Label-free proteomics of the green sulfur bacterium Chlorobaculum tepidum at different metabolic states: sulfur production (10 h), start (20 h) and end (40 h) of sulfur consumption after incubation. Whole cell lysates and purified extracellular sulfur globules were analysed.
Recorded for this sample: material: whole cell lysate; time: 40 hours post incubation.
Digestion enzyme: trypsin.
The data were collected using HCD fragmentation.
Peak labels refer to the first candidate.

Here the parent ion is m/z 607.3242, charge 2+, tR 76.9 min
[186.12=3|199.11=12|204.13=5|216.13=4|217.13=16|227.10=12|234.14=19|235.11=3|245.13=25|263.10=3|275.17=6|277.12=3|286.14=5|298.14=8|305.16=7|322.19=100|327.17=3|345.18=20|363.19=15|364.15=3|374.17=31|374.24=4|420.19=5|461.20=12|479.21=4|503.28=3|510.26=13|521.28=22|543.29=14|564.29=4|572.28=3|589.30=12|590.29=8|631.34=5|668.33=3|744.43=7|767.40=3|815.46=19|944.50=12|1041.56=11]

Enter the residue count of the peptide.
Residue count: 12.

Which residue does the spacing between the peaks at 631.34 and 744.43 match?
A difference of 113.09 is observed; it matches leucine or isoleucine (L/I), residue mass 113.08.

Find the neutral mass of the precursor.
With 1.00728 as the proton mass, (m/z − 1.00728) × 2 = 1212.634 Da.

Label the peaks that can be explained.
204.13 y2, 275.17 y3, 374.24 y4, 503.28 y5, 631.34 y6, 744.43 y7, 815.46 y8, 944.50 y9, 1041.56 y10, 521.28 y10^2, 186.12 y2-18, 298.14 APE internal, 668.33 PEALQE internal

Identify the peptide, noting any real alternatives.
TAPEALQEVAGK (0.99)

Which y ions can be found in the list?
y2, y3, y4, y5, y6, y7, y8, y9 and y10.

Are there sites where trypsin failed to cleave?
None present.